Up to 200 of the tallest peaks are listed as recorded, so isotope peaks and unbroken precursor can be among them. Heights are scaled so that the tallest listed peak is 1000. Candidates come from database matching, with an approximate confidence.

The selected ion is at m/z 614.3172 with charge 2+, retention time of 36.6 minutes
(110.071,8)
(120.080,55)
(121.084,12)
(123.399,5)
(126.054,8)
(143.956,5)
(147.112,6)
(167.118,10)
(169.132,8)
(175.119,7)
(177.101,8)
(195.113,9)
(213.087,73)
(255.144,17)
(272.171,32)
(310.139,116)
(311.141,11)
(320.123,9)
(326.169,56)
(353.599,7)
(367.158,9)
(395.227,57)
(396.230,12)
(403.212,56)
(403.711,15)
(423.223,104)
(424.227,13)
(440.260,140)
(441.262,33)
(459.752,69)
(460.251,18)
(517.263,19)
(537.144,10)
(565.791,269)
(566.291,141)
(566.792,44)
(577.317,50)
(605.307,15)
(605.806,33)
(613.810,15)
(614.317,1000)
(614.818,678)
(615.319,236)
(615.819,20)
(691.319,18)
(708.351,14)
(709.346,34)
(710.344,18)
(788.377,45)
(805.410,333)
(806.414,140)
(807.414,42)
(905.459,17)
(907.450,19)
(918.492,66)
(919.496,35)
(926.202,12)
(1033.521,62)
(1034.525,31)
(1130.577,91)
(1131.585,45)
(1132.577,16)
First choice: PPDLPMHPAPR, high, 99%
Bonds covered: 9 of 10
Source protein: Ubiquitin carboxyl-terminal hydrolase 25 (USP25, Q9UHP3)
Location: 528-538
Protein's organism: Homo sapiens
Residues the ladder does not order: P8-A9
Labelled peaks: 614.32 parent++, 614.82 parent++ iso1, 805.41 y7, 565.79 y10++, 615.32 parent++ iso2, 566.29 y10++ iso1, 806.41 y7 iso1, 440.26 y4, 310.14 b3, 423.22 b4, 1130.58 y10, 213.09 int(PD), 459.75 y8++, 918.49 y8, 1033.52 y9, 395.23 a4, 326.17 int(PDL), 403.21 y7++, 577.32 y5, 1131.59 y10 iso1, 788.38 b7, 566.79 y10++ iso2, 807.41 y7 iso2, 919.50 y8 iso1, 441.26 y4 iso1, 605.81 parent-NH3++, 272.17 y2, 1034.53 y9 iso1, 615.82 parent++ iso3, 517.26 y9++, 691.32 int(PDLPMH), 460.25 y8++ iso1, 255.14 y2-NH3, 605.31 parent-H2O++, 403.71 y7++ iso1, 708.35 y6, 424.23 b4 iso1, 396.23 a4 iso1, 311.14 b3 iso1, 167.12 a2, 195.11 b2, 177.10 b2-H2O, 110.07 imm H, 175.12 y1

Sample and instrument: Sample: Homo sapiens. Which fragmentation method? HCD.